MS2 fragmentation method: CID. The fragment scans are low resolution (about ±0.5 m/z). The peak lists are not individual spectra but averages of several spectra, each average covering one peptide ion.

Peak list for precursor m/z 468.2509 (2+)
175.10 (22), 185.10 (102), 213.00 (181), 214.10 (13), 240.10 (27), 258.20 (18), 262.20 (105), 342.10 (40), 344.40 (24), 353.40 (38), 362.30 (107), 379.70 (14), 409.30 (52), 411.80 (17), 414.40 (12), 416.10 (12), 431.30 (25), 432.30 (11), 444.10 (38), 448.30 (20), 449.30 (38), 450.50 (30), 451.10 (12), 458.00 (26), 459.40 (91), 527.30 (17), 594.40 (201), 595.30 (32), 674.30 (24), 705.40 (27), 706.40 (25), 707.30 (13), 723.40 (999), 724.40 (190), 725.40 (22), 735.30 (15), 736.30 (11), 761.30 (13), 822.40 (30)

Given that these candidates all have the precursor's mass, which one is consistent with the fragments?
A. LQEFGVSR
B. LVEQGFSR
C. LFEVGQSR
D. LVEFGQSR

LVEQGFSR, labeled B.

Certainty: firm, 99%
Fragment assignments:
y1: 175.10
a2: 185.10
b2: 213.00
y2: 262.20
b3: 342.10
y6++: 362.30
y3: 409.30
y4-NH3: 449.30
parent-H2O++: 459.40
b5: 527.30
y5: 594.40
y5 isotope: 595.30
b6: 674.30
y6-H2O: 705.40
y6: 723.40
y6 isotope: 724.40
y7: 822.40